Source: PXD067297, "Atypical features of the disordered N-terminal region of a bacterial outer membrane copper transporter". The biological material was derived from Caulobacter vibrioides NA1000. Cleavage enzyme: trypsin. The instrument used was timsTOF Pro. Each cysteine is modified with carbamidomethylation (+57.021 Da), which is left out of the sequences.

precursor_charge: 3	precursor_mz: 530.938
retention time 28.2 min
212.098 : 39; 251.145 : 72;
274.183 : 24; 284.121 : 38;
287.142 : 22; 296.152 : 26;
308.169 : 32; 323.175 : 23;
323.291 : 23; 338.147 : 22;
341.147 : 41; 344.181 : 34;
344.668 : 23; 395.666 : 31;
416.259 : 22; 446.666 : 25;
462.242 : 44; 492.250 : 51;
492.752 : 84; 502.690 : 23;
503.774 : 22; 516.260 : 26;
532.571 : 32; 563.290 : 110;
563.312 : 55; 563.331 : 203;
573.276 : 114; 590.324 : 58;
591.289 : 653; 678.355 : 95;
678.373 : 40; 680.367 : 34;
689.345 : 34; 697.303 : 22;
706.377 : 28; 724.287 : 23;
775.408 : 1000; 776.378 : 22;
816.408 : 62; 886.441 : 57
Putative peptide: LHGPGEPQPDFQLR (very strong)
PTMs: none | Explained intensity: 77% | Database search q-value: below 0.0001 | From protein: Aminobutyraldehyde dehydrogenase (CCNA_03278, A0A0H3CB81) | Protein positions: 320-333 | Measured neutral mass: 1589.792 Da | Residues whose order the peaks leave open: L1-G3, P4-G5, Q12-R14
Assignments: y6 = 775.408, b6 = 591.289, y4 = 563.331, b6-18 = 573.276, a6 = 563.290, y5 = 678.355, b8 = 816.408, y7-17 = 886.441, y8-17^2+ = 492.250, b5 = 462.242, internal-QPD = 341.147, internal-PGE = 284.121, b3 = 308.169, b6^2+ = 296.152, b7^2+ = 344.668, b6-18^2+ = 287.142, y3 = 416.259